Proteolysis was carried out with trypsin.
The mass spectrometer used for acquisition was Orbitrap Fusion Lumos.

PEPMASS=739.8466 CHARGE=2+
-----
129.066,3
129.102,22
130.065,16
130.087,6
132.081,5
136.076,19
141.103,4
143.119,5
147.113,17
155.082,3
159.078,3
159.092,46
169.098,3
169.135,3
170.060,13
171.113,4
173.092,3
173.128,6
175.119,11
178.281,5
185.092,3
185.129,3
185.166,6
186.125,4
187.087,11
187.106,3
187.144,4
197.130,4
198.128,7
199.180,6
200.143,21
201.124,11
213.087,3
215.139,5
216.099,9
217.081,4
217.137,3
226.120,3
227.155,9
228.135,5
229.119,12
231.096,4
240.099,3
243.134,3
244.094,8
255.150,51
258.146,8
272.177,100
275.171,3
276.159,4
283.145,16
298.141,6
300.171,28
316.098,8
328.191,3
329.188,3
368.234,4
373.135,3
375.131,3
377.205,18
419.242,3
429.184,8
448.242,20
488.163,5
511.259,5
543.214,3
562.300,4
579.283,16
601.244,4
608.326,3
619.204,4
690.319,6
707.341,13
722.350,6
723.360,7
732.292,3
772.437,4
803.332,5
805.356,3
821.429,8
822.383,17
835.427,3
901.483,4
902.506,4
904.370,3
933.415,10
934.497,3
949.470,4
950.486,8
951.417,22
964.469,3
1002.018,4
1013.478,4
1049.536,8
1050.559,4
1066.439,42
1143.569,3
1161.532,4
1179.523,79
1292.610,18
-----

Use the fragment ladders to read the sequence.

Precursor m/z = 739.8466, charge = 2+, neutral mass = 1477.679 Da.

y ions, from the C-terminus, starting at water plus a proton (19.018):
y1 147.113: +128.095 = K
y2 276.159: +129.046 = E
y3 377.205: +101.046 = T
y4 448.242: +71.037 = A
y5 579.283: +131.041 = M
y6 707.341: +128.058 = Q
y8 951.417: +244.076 = a gap that could be D + E, or M(+15.99) + P
y9 1066.439: +115.022 = a mass that would fit D
y10 1179.523: +113.084 = L/I
y11 1292.610: +113.087 = L/I
Last y ion to MH+: 186.08 = W

The steps fix WLL[115.022][244.076]QMATEK, where a mass stands for residues that they leave open. Read L as L or I.

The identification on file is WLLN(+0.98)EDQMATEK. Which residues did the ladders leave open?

Gap 115.022 -> N(+0.98) (115.027)
Gap 244.076 -> ED (244.070)
Calculated mass 1477.676 Da; observed 1477.679 Da.

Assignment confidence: 99%
Ion assignments: y1 = 147.113; y2 = 276.159; y3 = 377.205; y4 = 448.242; y5 = 579.283; y6 = 707.341; y8 = 951.417; y9 = 1066.439; y10 = 1179.523; y11 = 1292.610; b2 = 300.171; y1-H2O = 129.102; y1-NH3 = 130.087; y2-H2O = 258.146; y6-NH3 = 690.319; b4-NH3 = 511.259; a2 = 272.177; int. AT-H2O = 155.082; int. AT = 173.092; int. LN(+0.98)-CO = 201.124; int. DQ-CO = 216.099; int. LN(+0.98) = 229.119; int. DQ = 244.094; int. EDQ = 373.135; int. N(+0.98)EDQ = 488.163; imm. W = 159.092